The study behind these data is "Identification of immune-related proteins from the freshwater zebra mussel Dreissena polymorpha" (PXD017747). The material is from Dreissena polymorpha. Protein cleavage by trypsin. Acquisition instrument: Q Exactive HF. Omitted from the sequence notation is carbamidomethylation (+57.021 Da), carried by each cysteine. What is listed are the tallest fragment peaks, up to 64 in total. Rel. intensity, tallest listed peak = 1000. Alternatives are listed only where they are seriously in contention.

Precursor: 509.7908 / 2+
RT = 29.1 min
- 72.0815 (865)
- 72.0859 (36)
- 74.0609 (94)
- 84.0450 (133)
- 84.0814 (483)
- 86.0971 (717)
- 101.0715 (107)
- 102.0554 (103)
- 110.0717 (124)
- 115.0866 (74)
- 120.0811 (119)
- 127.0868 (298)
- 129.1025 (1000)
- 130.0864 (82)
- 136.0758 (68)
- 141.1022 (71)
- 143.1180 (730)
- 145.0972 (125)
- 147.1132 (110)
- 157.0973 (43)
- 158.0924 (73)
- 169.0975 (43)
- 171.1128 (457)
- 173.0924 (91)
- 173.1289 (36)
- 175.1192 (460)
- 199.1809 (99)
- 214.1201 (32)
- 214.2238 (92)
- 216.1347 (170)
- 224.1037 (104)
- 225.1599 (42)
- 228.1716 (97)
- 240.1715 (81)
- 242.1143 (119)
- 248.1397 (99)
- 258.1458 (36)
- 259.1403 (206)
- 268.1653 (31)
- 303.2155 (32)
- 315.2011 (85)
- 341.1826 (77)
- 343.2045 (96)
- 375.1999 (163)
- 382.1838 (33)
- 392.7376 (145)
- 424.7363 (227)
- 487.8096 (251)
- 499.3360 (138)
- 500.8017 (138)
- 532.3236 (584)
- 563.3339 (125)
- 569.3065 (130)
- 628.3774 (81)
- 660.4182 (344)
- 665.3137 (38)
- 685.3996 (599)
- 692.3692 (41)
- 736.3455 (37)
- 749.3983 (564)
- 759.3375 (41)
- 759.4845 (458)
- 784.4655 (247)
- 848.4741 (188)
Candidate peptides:
1. GLVGEIM(ox)KR, 99%
Modifications: oxidation on M7
Share of listed intensity explained: 53%
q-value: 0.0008
Protein's organism: Dreissena polymorpha
Neutral mass: 1017.567 Da
Ions assigned: Imm-V (72.0815), Imm-E-H2O (84.0450), Imm-K-NH3 (84.0814), Imm-L/I (86.0971), Imm-E (102.0554), a2 (143.1180), y1-NH3 (158.0924), b2 (171.1128), y1 (175.1192), y2 (303.2155), y6-CH4SO^2+ (343.2045), y6^2+ (375.1999), y7-CH4SO^2+ (392.7376), y7^2+ (424.7363), y4-CH4SO (499.3360), y4 (563.3339), y5-CH4SO (628.3774), y6-CH4SO (685.3996), y6 (749.3983), y7-CH4SO (784.4655), y7 (848.4741)